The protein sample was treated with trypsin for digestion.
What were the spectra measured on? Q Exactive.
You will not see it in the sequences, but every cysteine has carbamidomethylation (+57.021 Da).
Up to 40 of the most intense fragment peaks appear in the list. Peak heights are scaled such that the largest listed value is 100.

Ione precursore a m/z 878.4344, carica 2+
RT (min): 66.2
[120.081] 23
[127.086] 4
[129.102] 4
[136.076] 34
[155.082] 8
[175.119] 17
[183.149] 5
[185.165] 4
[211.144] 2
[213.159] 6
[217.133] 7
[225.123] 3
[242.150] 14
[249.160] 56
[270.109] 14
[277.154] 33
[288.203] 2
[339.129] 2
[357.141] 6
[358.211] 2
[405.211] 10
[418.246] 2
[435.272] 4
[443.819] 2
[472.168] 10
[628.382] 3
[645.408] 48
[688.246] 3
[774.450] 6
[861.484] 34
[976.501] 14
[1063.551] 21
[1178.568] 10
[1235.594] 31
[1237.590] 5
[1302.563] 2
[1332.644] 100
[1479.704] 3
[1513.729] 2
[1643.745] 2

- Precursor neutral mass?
  The value is 1754.854 Da, the product of (m/z − 1.00728) and 2.

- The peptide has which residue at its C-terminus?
  Residue: arginine (R).

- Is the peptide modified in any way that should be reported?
  Negative.

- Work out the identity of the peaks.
  120.08,imm F
127.09,internal PG-CO
136.08,imm Y
155.08,internal PG
175.12,y1
183.15,internal PI-CO
211.14,internal PI
249.16,a2
270.11,internal PGD
277.15,b2
288.20,y2
357.14,internal PGDS
358.21,internal PIF
418.25,y3-NH3
435.27,y3
472.17,internal PGDSD
628.38,y5-NH3
645.41,y5
774.45,y6
861.48,y7
976.50,y8
1063.55,y9
1178.57,y10
1235.59,y11
1332.64,y12
1479.70,y13

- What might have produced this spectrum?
  - IYFPGDSDSEPIFIR: 0.99

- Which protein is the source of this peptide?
  Uncharacterized protein (FUT82_09005, A0A0B7GSV9, Treponema phagedenis), residues 41 to 55.